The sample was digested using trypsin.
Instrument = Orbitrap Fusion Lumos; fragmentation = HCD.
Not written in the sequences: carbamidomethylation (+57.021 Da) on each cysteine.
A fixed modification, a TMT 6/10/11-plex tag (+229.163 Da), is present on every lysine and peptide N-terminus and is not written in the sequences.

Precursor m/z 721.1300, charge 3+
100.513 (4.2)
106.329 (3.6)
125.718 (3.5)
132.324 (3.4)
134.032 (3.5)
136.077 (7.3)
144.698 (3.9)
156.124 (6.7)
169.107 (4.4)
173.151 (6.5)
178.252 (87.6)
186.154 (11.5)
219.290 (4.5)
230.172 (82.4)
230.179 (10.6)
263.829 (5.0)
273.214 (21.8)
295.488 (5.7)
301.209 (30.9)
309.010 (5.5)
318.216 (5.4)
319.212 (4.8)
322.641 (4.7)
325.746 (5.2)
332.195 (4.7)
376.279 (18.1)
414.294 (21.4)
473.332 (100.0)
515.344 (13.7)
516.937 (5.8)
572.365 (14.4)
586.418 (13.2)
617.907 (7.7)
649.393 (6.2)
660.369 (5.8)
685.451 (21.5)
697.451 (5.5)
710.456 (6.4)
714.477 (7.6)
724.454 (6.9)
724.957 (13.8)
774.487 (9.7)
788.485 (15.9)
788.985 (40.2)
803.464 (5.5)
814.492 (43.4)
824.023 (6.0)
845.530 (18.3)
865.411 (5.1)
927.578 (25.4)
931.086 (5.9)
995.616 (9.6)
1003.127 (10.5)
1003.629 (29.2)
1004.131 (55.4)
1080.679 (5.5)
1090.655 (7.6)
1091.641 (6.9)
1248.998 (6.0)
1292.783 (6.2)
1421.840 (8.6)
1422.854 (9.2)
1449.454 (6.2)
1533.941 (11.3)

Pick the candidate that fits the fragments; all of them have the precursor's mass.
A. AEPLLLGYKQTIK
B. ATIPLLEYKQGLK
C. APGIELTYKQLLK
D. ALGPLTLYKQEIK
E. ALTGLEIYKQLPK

ALTGLEIYKQLPK, candidate E.

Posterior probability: 99%
Annotated peaks: 473.332 [y2]; 230.172 [whole tag]; 814.492 [b6]; 301.209 [b1]; 927.578 [b7]; 273.214 [a1]; 685.451 [b5]; 414.294 [b2]; 376.279 [y1]; 788.485 [b10(2+)]; 572.365 [b4]; 515.344 [b3]; 586.418 [y3]; 617.907 [y6(2+)]; 714.477 [y4]; 136.077 [imm Y]; 724.454 [b9(2+)]; 649.393 [int. YKQ]; 824.023 [y10(2+)]; 931.086 [y12(2+)]; 697.451 [y4-NH3]